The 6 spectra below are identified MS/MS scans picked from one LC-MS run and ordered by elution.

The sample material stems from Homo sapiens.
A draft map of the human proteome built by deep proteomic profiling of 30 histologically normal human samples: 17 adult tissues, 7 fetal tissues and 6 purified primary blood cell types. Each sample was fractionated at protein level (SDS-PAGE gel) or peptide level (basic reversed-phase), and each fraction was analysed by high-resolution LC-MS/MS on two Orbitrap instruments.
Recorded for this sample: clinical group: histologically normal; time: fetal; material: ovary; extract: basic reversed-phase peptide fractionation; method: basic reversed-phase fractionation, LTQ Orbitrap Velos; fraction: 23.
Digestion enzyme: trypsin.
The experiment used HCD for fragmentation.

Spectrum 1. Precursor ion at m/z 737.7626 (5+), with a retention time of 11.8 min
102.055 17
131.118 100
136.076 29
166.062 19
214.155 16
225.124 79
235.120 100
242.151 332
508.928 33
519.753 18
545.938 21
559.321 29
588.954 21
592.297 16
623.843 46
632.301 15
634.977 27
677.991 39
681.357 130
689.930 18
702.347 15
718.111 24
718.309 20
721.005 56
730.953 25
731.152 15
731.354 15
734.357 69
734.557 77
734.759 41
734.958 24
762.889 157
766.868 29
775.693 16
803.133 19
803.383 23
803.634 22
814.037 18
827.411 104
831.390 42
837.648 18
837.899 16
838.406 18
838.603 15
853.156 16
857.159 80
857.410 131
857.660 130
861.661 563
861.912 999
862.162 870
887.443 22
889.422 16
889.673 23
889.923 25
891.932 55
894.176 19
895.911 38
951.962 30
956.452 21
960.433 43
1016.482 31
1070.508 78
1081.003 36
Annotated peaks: b2 242.151, y13++ 762.889, y12++ 681.357, y14++ 827.411, b2-NH3 225.124, y27+++ 1070.508, p-NH3^5 M+1 734.557, p-NH3^5 734.357, b18+++ 721.005, y15++ 891.932, y11++ 623.843, p-NH3^5 M+2 734.759, b17+++ 677.991, b18++ 1081.003, y13+++ 508.928, b17++ 1016.482, b16++ 951.962, imm. Y 136.076, y10++ 559.321, b16+++ 634.977, p-NH3^5 M+3 734.958, b15++ 887.443, y16++ 956.452, imm. E 102.055, a2 214.155
Likeliest peptide: LQPHPGLEKKEEEEEEEEYDEGSNLKKQTNK, 0.90
Error: +8.9 ppm; Protein: Malectin (MLEC, Q14165); Location: 221-251; Residues whose order the peaks leave open: L1-Q2, P3-H4, P5-E15, G22-K31

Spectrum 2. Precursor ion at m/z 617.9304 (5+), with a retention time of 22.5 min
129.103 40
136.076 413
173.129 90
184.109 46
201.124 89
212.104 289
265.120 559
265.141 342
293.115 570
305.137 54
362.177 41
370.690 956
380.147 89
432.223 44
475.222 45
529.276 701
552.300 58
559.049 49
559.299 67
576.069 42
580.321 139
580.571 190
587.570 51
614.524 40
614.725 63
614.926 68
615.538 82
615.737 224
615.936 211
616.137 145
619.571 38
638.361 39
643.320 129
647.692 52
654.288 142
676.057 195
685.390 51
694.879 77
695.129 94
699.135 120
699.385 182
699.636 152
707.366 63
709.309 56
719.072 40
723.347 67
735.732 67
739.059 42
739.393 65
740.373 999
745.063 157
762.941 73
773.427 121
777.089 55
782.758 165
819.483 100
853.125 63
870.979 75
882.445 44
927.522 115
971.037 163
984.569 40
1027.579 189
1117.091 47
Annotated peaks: y6 740.373, y6++ 370.690, y4 529.276, b2 293.115, a2 265.120, imm. Y 136.076, y4++ 265.141, PN internal 212.104, b21+++ 782.758, b20+++ 745.063, y5 643.320, SL-CO internal 173.129, b3 380.147, SL internal 201.124, p-NH3^5 M+2 614.926, y6-NH3 723.347, b23+++ 853.125, b19+++ 707.366, p-NH3^5 M+1 614.725, b6 709.309, b20++ 1117.091, PN-CO internal 184.109, b4-H2O 475.222, y3 432.223, b16++ 882.445, y6-NH3++ 362.177, p-NH3^5 614.524
Likeliest peptide: YESLTDPSKLDSGKELKIDIIPNPQER, 0.90
Error: +5.7 ppm; Residues whose order the peaks leave open: Y1-E2, L4-D6, P7-L16, K17-D19, Q25-R27

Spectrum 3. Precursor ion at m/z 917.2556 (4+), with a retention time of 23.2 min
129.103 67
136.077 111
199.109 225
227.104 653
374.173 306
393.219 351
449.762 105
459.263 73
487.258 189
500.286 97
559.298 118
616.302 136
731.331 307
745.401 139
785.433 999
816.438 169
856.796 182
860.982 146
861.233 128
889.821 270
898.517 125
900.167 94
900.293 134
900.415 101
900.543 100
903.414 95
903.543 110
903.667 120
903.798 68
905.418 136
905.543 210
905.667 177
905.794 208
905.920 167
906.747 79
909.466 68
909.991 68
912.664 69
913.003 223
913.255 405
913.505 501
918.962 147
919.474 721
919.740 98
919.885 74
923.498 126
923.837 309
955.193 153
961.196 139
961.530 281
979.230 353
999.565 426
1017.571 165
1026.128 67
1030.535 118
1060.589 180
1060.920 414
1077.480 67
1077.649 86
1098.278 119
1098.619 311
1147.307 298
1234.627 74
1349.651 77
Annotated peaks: y7 785.433, b2 227.104, y17++ 913.505, y9 999.565, y29+++ M+1 1060.920, p-NH3++++ M+1 913.255, y27+++ 979.230, y7++ 393.219, y30+++ M+1 1098.619, b25+++ M+1 923.837, b6 731.331, b3 374.173, y31+++ 1147.307, b26+++ M+1 961.530, b24+++ 889.821, a2 199.109, p-NH3++++ 913.003, b4 487.258, b23+++ 856.796, y29+++ 1060.589, y28+++ 1017.571, y16-H2O++ 860.982, b26+++ 961.196, b5 616.302, b25+++ 923.498, y8 898.517, y30+++ 1098.278, y8++ 449.762, y9++ 500.286, a4 459.263, y1-H2O 129.103
Likeliest peptide: PEFLEDPSVLTKDKLKSELVANNVTLPAGEQRK, 0.90
Error: +7.0 ppm; Protein: Lamina-associated polypeptide 2, isoform alpha (TMPO, P42166); Location: 2-34; Residues whose order the peaks leave open: P1-E2, P7-K16, S17-N23, P27-K33

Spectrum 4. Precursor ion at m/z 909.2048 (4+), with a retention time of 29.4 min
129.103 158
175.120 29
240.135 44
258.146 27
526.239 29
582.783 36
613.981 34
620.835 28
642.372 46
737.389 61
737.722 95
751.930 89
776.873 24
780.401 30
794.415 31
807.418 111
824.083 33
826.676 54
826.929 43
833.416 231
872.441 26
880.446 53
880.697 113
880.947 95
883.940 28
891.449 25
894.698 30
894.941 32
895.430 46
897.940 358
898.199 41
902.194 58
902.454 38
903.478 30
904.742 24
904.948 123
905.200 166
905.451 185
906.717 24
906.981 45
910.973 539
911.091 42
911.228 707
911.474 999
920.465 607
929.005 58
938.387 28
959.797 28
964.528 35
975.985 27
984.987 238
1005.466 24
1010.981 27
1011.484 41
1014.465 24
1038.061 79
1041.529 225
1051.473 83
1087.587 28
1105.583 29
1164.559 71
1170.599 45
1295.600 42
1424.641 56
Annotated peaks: y16++ 920.465, b15++ 897.940, y17++ 984.987, b14++ 833.416, y18++ 1041.529, p-NH3++++ M+2 905.451, p-NH3++++ M+1 905.200, p-NH3++++ 904.948, y30++++ M+1 880.697, y14++ 807.418, y30++++ M+2 880.947, y19+++ M+1 737.722, b9 1051.473, b10 1164.559, y19+++ 737.389, b12 1424.641, y30++++ 880.446, EK-H2O internal 240.135, b11 1295.600, b17++ M+1 1011.484, b10++ 582.783, y16+++ 613.981, y21+++ 824.083, y20+++ 780.401, y1 175.120, y19++ 1105.583, b9++ 526.239, b8 938.387, y11++ 620.835, b17++ 1010.981, EK internal 258.146, y17-H2O++ 975.985, b13++ 776.873
Likeliest peptide: DSEERASYILMEKIEPEPFENC[+57.0215]LLRPGSPAR, 0.90
Error: +8.2 ppm; Protein: Glutathione synthetase (GSS, P48637); Location: 388-418; Residues whose order the peaks leave open: S2-Y8, P16-E17, P18-E20, N21-A30

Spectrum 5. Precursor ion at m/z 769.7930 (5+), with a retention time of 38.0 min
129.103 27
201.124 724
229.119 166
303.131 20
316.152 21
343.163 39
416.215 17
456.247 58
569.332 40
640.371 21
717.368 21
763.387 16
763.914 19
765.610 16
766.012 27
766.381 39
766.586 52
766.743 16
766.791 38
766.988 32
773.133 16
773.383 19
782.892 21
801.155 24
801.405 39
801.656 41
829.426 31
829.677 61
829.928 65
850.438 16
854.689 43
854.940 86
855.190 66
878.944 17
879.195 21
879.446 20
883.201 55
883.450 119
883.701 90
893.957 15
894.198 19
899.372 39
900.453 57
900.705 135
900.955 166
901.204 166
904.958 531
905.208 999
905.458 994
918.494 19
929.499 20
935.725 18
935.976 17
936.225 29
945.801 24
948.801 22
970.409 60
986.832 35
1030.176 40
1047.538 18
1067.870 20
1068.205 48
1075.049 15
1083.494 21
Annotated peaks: a2 201.124, b2 229.119, b24+++ 900.453, p-NH3^5 M+1 766.586, y28+++ M+1 1068.205, y27+++ 1030.176, p-NH3^5 766.381, p-NH3^5 M+2 766.791, p-NH3^5 M+3 766.988, y1-H2O 129.103, y25+++ 948.801, b3 316.152, y14++ 782.892, SNT internal 303.131, y28+++ 1067.870, y8 918.494, y9 1047.538, ISNT internal 416.215
Likeliest peptide: DISNTLIMLADKHAKEIEEESETTVEADLTDKQK, 0.90
Error: +9.1 ppm; Protein: Metastasis-associated protein MTA3 (MTA3, Q9BTC8); Location: 50-83; Residues whose order the peaks leave open: D1-I2, N4-L6, M8-L9, A10-E20, S21-T24, A27-K34

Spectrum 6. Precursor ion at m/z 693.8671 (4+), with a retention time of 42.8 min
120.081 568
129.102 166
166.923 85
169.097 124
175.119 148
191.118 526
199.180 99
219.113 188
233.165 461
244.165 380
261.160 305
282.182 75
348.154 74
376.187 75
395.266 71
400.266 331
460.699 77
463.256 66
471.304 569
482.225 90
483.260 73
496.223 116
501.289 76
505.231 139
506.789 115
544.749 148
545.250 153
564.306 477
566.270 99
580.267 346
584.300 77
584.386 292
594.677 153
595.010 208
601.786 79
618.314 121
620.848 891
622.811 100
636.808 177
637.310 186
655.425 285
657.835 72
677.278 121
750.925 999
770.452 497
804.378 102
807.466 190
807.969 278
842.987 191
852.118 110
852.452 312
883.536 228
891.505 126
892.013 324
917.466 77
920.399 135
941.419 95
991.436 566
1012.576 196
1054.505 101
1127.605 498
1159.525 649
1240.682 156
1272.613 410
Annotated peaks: y13++ 750.925, y11++ 620.848, b11 1159.525, y4 471.304, imm. F 120.081, b9 991.436, a2 191.118, y10 1127.605, y7 770.452, y10++ 564.306, IF-CO internal 233.165, b12 1272.613, b11++ 580.267, y3 400.266, y23+++ M+1 852.452, IF internal 261.160, y5 584.386, y6 655.425, y14++ M+1 807.969, y8 883.536, y16+++ M+1 595.010, y9 1012.576, y15++ 842.987, y14++ 807.466, b2 219.113, b12++ M+1 637.310, b12++ 636.808, y11 1240.682, y16+++ 594.677, b10++ M+1 545.250, y1 175.119, b10++ 544.749, FIDE internal 505.231, b8 920.399, y16++ 891.505, AP internal 169.097, b6 677.278, b9++ 496.223, y9++ 506.789, y23+++ 852.118, b8++ 460.699, FID internal 376.187, PAI internal 282.182, b3 348.154, PAII internal 395.266, y12+++ 463.256
Likeliest peptide: AFEEAEKN[+0.9840]APAIIFIDELDAIAPKR, 0.99
Error: +0.4 ppm; Protein: Transitional endoplasmic reticulum ATPase (VCP, P55072); Location: 289-313; Residues whose order the peaks leave open: A1-F2, E4-E6, K7-N8, P23-K24